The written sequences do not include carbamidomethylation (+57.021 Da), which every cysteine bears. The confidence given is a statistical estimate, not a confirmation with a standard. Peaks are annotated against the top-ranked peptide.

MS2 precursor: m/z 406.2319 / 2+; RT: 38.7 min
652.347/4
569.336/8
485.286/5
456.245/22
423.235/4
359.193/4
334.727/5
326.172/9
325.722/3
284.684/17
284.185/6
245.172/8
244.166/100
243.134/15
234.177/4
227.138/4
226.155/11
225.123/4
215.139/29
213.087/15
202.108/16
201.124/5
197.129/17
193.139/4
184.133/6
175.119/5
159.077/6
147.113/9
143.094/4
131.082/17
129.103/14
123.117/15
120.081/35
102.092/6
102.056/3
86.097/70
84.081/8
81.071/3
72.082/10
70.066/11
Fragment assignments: {"70.066": "immonium P", "84.081": "immonium K-NH3", "86.097": "immonium L/I", "102.056": "a1", "129.103": "y1-H2O", "147.113": "y1", "213.087": "int. PD", "215.139": "a2", "225.123": "b2-H2O", "226.155": "y2-H2O", "227.138": "y2-NH3", "243.134": "b2", "244.166": "y2", "326.172": "int. IPD", "359.193": "y3", "456.245": "y4", "569.336": "y5"}
Potential peptides:
* EIIPDPK [low, 50%]
* EILPDPK [low, 50%]
Mass alone cannot separate the I and L versions.
Observed mass: 810.449 Da

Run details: Digestion was done with trypsin. Instrument: Q Exactive HF-X (fragmentation by HCD).